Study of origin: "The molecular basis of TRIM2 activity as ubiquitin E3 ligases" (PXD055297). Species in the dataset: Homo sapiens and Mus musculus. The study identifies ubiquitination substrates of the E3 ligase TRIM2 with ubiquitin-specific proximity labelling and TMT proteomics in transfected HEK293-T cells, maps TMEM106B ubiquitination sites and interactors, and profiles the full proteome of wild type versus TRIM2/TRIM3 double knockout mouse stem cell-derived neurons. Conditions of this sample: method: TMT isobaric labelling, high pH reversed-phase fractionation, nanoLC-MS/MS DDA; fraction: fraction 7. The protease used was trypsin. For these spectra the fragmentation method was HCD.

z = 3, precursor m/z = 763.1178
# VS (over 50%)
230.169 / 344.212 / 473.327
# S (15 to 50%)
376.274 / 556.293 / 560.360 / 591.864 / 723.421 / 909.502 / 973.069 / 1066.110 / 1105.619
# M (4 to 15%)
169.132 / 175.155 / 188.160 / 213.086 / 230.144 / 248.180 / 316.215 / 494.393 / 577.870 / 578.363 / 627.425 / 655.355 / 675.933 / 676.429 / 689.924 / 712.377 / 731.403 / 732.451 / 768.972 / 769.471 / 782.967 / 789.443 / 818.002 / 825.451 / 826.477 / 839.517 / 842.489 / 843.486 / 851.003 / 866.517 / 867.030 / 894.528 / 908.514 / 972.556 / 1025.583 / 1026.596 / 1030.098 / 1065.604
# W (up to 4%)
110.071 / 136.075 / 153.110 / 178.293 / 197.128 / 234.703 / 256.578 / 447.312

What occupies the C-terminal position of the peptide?
Lysine (K)

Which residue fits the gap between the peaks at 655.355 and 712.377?
The gap equals 57.022 and corresponds to glycine (G), which has a residue mass of 57.021.

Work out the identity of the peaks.
136.08	imm. Y
169.13	int PV-CO
197.13	int PV
213.09	int PD
230.17	tag ion
316.22	a1
344.21	b1
376.27	y1
473.33	y2
556.29	b3
560.36	y3
591.86	b7^2
655.36	b4
689.92	b9^2
712.38	b5
723.42	y4
782.97	b10^2
839.52	int PDVGLK(tmt)
866.52	y11^2
909.50	y5
972.56	y13^2
1105.62	y7

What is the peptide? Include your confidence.
(tmt)-NPDVGLK(tmt)PVWYSPK(tmt)
Probability: 99%